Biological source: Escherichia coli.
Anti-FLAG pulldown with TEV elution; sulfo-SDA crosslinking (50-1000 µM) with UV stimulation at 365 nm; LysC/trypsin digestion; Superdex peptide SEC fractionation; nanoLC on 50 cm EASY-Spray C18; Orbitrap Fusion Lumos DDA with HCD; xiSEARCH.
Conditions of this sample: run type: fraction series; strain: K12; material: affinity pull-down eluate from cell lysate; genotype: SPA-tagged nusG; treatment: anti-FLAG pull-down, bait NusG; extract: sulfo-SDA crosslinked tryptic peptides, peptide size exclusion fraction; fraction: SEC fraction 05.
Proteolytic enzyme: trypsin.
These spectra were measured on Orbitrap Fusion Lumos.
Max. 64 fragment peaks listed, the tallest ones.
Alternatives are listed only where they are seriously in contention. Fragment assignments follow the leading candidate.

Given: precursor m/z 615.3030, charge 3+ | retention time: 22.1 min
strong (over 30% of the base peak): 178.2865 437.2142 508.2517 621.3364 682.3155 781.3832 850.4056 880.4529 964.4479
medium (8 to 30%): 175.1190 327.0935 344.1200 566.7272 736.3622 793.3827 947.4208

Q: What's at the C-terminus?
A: It is arginine (R).

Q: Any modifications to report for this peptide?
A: No reportable modification.

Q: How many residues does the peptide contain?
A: Residues: 18.

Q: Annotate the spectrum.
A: 175.1190 [y1], 344.1200 [int(NGGD)], 437.2142 [y3], 508.2517 [y4], 621.3364 [y5], 682.3155 [b7], 736.3622 [y6], 781.3832 [b8], 793.3827 [y7], 850.4056 [y8], 880.4529 [b9], 947.4208 [y9-17], 964.4479 [y9]

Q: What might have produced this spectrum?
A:
- GITHGSEVVNGGDLAFDR, 0.99

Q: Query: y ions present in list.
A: y1, y3, y4, y5, y6, y7, y8 and y9.